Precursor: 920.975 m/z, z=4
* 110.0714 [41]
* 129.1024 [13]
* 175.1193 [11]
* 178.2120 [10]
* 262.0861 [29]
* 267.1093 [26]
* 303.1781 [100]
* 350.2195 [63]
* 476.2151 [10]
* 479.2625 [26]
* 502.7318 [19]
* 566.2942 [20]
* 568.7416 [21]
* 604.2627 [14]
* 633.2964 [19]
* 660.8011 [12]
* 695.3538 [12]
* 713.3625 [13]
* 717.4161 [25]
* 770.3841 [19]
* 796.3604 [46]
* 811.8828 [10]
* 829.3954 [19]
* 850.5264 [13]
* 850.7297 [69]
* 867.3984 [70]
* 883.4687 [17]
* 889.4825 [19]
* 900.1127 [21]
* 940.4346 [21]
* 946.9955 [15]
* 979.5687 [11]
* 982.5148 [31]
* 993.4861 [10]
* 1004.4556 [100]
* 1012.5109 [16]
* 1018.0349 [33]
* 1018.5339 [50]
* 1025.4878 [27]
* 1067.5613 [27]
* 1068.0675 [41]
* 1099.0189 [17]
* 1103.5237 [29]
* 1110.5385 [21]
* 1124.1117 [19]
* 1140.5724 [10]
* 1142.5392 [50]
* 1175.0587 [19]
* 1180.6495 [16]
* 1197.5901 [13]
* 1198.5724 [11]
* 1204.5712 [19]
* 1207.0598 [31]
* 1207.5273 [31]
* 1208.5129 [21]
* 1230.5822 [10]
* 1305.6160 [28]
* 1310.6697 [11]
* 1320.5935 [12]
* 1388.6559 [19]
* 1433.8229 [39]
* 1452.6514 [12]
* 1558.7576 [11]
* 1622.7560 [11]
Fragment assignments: none
Suggested sequence: no peptide assigned
Observed mass: 3679.871 Da

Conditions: The biological source of the sample is Borreliella burgdorferi. Recorded for this sample: run type: fraction series; strain: B31-5A4; extract: total proteome, high pH reversed-phase fractionation; fraction: fraction 7.